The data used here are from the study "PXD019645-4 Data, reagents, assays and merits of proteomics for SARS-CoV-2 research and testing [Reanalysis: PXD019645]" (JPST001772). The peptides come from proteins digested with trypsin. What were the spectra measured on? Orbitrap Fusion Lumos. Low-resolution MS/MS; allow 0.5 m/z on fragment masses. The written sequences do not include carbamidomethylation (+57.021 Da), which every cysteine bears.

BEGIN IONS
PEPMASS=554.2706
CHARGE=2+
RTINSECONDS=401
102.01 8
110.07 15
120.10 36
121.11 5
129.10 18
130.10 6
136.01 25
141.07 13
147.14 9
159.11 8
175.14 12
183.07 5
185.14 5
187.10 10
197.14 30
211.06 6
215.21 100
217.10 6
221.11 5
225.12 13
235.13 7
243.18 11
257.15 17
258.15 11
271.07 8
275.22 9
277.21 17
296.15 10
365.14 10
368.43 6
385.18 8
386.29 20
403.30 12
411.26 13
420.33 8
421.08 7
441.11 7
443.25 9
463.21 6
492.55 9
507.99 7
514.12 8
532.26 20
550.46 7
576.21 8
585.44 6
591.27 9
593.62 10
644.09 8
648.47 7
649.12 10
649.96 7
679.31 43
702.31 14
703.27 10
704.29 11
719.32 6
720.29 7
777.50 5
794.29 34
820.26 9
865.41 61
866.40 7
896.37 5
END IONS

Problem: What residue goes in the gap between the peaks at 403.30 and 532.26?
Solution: The two peaks differ by 128.96; this matches glutamate (E), residue mass 129.04.

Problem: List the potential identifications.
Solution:
  EIADFEQQK: 99%

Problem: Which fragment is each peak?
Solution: 102.01 is a1 | 120.10 is immonium F | 129.10 is y1-H2O | 147.14 is y1 | 215.21 is a2 | 225.12 is b2-H2O | 243.18 is b2 | 257.15 is y2-H2O | 275.22 is y2 | 296.15 is b3-H2O | 385.18 is y3-H2O | 386.29 is y3-NH3 | 403.30 is y3 | 411.26 is b4-H2O | 532.26 is y4 | 576.21 is b5 | 679.31 is y5 | 794.29 is y6 | 865.41 is y7 | 866.40 is y7 iso1

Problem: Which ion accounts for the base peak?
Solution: The ion observed at m/z 215.21 is a2. It represents the first 2 residues (EI), charge 1+, minus CO.

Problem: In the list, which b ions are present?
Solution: b2 and b5.

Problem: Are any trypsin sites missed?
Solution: No, none.